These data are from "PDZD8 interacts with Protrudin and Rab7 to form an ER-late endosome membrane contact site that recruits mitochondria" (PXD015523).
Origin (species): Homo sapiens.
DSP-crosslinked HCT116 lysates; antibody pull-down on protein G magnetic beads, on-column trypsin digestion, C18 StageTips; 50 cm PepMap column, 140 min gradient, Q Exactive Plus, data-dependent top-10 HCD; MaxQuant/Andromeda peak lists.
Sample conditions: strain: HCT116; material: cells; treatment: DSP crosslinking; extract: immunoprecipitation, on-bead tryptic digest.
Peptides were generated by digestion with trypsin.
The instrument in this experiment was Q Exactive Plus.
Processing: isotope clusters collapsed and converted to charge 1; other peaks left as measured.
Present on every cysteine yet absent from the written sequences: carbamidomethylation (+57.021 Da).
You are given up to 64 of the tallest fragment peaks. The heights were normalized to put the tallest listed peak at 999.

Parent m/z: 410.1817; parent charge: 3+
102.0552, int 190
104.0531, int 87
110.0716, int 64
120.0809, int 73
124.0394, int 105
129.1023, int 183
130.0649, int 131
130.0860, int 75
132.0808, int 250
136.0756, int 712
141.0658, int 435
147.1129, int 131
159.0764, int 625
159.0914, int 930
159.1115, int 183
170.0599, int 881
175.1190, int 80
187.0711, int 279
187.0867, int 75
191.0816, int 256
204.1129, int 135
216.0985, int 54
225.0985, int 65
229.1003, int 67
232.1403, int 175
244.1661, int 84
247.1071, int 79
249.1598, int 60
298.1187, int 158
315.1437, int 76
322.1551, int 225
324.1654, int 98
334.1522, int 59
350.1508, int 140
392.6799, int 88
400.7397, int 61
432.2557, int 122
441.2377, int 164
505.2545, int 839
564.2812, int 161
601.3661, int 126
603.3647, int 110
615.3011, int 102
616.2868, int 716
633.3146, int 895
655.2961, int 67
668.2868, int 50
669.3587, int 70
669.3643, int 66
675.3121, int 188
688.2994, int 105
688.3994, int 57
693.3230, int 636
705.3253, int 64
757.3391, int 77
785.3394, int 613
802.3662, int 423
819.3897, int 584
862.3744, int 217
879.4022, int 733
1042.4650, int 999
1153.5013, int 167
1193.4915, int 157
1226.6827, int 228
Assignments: Imm-E (102.06), y1-18 (129.10), y1-17 (130.09), Imm-Y (136.08), y1 (147.11), a2 (159.08), Imm-W (159.09), b2 (187.07), y4 (564.28), y5-18 (675.31), y5 (693.32), y6-17 (862.37), y6 (879.40), y7 (1042.47), y8-18 (1153.50)
Sequences that fit: {"GEYWECKEK": 0.99}
Formula: C54H77N13O18S
Precursor error: +0.2 ppm
Share of listed intensity explained: 39%
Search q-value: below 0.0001
Protein: Oxysterol-binding protein 1 (OSBP, P22059)
Protein's organism: Homo sapiens
Residues the ladder does not order: G1-E2, C6-E8